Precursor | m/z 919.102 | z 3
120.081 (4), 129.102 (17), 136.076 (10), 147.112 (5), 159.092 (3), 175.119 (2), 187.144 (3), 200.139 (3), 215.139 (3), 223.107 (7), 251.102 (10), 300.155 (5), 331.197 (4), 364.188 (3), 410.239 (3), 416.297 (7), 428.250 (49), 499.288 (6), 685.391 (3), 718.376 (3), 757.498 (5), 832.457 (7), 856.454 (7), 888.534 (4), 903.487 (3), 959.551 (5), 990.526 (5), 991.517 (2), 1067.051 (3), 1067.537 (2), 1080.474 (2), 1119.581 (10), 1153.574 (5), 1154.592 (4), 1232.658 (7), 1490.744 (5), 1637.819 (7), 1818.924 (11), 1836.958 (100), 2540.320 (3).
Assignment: SYISGYQASKDDMGVYSAFSVAPPSK, very likely
PTMs: none | Chemical formula: C123H183N29O41S | Intensity explained: 39% | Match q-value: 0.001 | Protein match: Translation elongation factor EF1B beta/delta subunit guanine nucleotide exchange domain-containing protein (LOC100829465, I1GSE3) | Neutral mass: 2754.284 Da
What each peak is:
120.081  immonium F
129.102  y1-H2O
136.076  immonium Y
147.112  y1
223.107  a2
251.102  b2
331.197  y3
364.188  b3
410.239  y4-H2O
428.250  y4
499.288  y5
685.391  y7
832.457  y8
903.487  y9
990.526  y10

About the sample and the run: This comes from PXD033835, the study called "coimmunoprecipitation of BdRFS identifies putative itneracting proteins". Organism of origin: Brachypodium distachyon. Recorded for this sample: material: leaf; health: healthy; extract: co-immunoprecipitation eluate, in-gel trypsin digest. Protein cleavage by trypsin. Analysis was carried out on Q Exactive HF. Charge deconvolution was applied to those fragments whose charge was readable.